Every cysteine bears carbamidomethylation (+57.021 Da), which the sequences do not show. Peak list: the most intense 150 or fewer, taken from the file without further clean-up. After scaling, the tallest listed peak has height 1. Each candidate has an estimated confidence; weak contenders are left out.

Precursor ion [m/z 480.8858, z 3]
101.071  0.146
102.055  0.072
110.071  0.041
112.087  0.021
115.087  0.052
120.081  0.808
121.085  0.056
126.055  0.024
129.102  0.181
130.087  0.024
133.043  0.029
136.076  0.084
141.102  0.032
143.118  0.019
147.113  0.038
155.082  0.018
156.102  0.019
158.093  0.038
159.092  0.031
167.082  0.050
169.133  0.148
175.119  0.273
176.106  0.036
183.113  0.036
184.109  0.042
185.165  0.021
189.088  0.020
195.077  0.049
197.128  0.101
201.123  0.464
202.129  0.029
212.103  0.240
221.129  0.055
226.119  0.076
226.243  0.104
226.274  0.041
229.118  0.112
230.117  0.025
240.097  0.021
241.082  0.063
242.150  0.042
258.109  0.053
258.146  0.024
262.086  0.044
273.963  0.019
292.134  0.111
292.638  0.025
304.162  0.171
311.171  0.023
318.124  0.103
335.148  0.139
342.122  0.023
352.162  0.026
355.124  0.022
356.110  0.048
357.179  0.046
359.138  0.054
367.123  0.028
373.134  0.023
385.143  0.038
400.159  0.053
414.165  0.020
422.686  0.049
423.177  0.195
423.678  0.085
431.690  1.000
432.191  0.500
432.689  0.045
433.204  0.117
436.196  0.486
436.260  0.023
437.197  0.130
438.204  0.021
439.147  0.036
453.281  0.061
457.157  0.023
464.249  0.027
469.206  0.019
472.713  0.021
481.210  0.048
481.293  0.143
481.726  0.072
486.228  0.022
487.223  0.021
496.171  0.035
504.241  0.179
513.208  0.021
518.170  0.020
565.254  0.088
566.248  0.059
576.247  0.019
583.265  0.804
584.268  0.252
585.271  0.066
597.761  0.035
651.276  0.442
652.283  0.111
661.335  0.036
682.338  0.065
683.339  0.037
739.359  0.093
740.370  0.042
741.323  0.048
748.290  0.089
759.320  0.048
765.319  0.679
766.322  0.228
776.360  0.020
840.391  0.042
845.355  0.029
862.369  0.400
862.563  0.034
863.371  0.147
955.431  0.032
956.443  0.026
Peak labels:
- 175.12: y1 +R
- 335.15: y2 +C
- 436.20: y3 +T
- 583.27: y4 +F
- 292.13: y4++
- 682.34: y5 +V
- 739.36: y6 +G
- 840.39: y7 +T
- 955.43: y8 +D
- 229.12: b2 +DL
- 357.18: b3 +Q
- 486.23: b4 +E
- 759.32: b7 +DTG
- 158.09: y1-NH3
- 318.12: y2-NH3
- 565.25: y4-H2O
- 566.25: y4-NH3
- 469.21: y8-H2O++
- 597.76: y10-H2O++
- 201.12: a2
- 258.15: internal TGV
- 355.12: internal QED-H2O
- 373.13: internal QED
- 101.07: immonium Q
- 102.06: immonium E
- 112.09: immonium R-NH3
- 120.08: immonium F
- 133.04: immonium C(cam)
- 121.09: immonium F 13C
- 202.13: a2 13C
- 292.64: y4++ 13C
- 437.20: y3 13C
- 438.20: y3 13C2
- 584.27: y4 13C
- 585.27: y4 13C2
- 683.34: y5 13C
- 740.37: y6 13C
Shortlist:
1) DLQEDTGVFTCR	99%
Chemical formula: C59H93N17O23S | Error: +0.3 ppm | Intensity explained: 40% | Bonds covered: 10 of 11 | Precursor neutral mass: 1439.636 Da | Residues whose order the peaks leave open: D1-L2

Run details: Protease: trypsin. Acquisition was done on Orbitrap Exploris 480.